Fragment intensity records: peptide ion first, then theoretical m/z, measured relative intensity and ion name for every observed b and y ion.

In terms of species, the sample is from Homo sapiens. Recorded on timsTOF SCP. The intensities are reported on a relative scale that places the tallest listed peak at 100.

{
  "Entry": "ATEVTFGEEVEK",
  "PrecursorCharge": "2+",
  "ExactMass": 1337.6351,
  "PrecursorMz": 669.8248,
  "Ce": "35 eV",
  "msms": [[276.155, 34, "y2+"], [302.135, 75, "b3+"], [375.224, 50, "y3+"], [401.203, 49, "b4+"], [502.251, 39, "b5+"], [504.266, 30, "y4+"], [633.309, 54, "y5+"], [649.319, 65, "b6+"], [690.330, 100, "y6+"], [835.383, 24, "b8+"], [837.399, 41, "y7+"], [938.447, 48, "y8+"], [1037.515, 26, "y9+"], [1166.558, 34, "y10+"]]
}

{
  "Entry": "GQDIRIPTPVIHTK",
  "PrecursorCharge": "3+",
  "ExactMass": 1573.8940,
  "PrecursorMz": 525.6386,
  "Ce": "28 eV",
  "msms": [[342.195, 72, "b6++"], [347.716, 73, "y6++"], [385.219, 61, "y3+"], [390.722, 52, "b7++"], [489.772, 66, "b9++"], [498.303, 100, "y4+"], [570.299, 26, "b5+"], [597.372, 44, "y5+"], [637.901, 55, "y11++"], [664.378, 26, "b12++"], [683.383, 25, "b6+"], [694.425, 11, "y6+"], [695.414, 59, "y12++"], [780.436, 15, "b7+"], [795.472, 17, "y7+"], [881.484, 43, "b8+"]]
}

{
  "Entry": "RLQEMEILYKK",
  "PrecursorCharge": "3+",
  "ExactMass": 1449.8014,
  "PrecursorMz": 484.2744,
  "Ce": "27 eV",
  "msms": [[275.208, 40, "y2+"], [398.251, 41, "b3+"], [438.271, 29, "y3+"], [527.286, 33, "y8++"], [527.294, 100, "b4+"], [551.355, 25, "y4+"], [658.334, 43, "b5+"], [664.439, 23, "y5+"], [787.377, 23, "b6+"], [793.482, 26, "y6+"], [900.461, 26, "b7+"], [924.522, 57, "y7+"]]
}

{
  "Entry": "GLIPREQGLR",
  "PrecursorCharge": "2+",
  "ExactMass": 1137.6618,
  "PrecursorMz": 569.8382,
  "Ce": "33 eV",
  "msms": [[473.283, 100, "y4+"], [666.393, 48, "b6+"], [758.427, 47, "y6+"], [855.480, 46, "y7+"], [964.557, 45, "b9+"]]
}

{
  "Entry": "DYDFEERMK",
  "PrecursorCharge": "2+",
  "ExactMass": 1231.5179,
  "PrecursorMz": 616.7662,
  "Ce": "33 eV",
  "msms": [[279.098, 60, "b2+"], [394.124, 100, "b3+"], [434.254, 52, "y3+"], [541.193, 29, "b4+"], [563.297, 85, "y4+"], [670.235, 35, "b5+"], [692.340, 74, "y5+"], [839.408, 78, "y6+"], [954.435, 87, "y7+"], [1086.420, 23, "b8+"]]
}

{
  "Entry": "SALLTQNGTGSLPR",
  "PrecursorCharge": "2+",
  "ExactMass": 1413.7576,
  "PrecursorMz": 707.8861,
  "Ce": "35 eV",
  "msms": [[272.160, 55, "b3+"], [272.172, 52, "y2+"], [385.245, 52, "b4+"], [385.256, 49, "y3+"], [486.292, 25, "b5+"], [529.309, 100, "y5+"], [614.351, 50, "b6+"], [630.357, 31, "y6+"], [687.378, 35, "y7+"], [1143.612, 30, "y11+"]]
}

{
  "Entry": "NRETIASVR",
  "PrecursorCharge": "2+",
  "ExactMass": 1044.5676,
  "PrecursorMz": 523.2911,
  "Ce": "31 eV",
  "msms": [[271.151, 72, "b2+"], [274.187, 70, "y2+"], [361.219, 78, "y3+"], [400.194, 73, "b3+"], [432.257, 67, "y4+"], [501.242, 84, "b4+"], [545.341, 55, "y5+"], [614.326, 71, "b5+"], [646.388, 100, "y6+"], [685.363, 40, "b6+"], [772.395, 62, "b7+"], [775.431, 52, "y7+"], [871.463, 27, "b8+"]]
}

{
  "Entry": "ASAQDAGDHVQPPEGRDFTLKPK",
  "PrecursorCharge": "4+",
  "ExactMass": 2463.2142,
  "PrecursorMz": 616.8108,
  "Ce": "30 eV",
  "msms": [[358.172, 73, "b4+"], [473.199, 40, "b5+"], [531.309, 95, "y9++"], [540.739, 100, "b11++"], [586.392, 48, "y5+"], [644.356, 77, "y11++"], [692.883, 60, "y12++"], [806.446, 66, "y14++"], [1054.032, 73, "y19++"], [1061.610, 58, "y9+"]]
}

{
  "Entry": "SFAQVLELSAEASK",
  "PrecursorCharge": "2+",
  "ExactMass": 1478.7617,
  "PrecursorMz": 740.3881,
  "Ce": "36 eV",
  "msms": [[235.108, 71, "b2+"], [306.145, 54, "b3+"], [434.203, 85, "b4+"], [434.225, 100, "y4+"], [505.262, 37, "y5+"], [533.272, 65, "b5+"], [592.294, 29, "y6+"], [646.356, 42, "b6+"], [705.378, 73, "y7+"], [834.420, 67, "y8+"], [1046.552, 49, "b10+"], [1046.573, 17, "y10+"]]
}

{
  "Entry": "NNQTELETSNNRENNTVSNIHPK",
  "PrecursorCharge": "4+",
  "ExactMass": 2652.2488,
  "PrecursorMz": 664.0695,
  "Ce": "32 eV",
  "msms": [[357.152, 84, "b3+"], [381.224, 62, "y3+"], [458.199, 63, "b4+"], [494.309, 68, "y4+"], [587.242, 83, "b5+"], [608.352, 95, "y5+"], [695.383, 100, "y6+"], [700.326, 31, "b6+"], [704.868, 94, "y12++"], [794.452, 79, "y7+"], [818.911, 8, "y14++"], [930.409, 84, "b16++"], [930.416, 23, "b8+"]]
}

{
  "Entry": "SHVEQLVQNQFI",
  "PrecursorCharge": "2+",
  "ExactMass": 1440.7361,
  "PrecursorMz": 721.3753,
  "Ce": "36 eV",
  "msms": [[279.170, 65, "y2+"], [324.167, 61, "b3+"], [407.229, 93, "y3+"], [453.209, 45, "b4+"], [581.268, 100, "b5+"], [649.330, 51, "y5+"], [694.352, 39, "b6+"], [748.399, 96, "y6+"], [793.420, 64, "b7+"], [921.479, 66, "b8+"], [989.541, 39, "y8+"], [1035.522, 58, "b9+"], [1163.580, 47, "b10+"], [1310.649, 33, "b11+"]]
}

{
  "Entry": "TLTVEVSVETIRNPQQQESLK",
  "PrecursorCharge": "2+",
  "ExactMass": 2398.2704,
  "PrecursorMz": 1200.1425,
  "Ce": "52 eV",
  "msms": [[316.187, 100, "b3+"], [347.229, 54, "y3+"], [415.255, 79, "b4+"], [476.271, 52, "y4+"], [544.298, 41, "b5+"], [957.500, 55, "y8+"], [1172.641, 63, "b11+"]]
}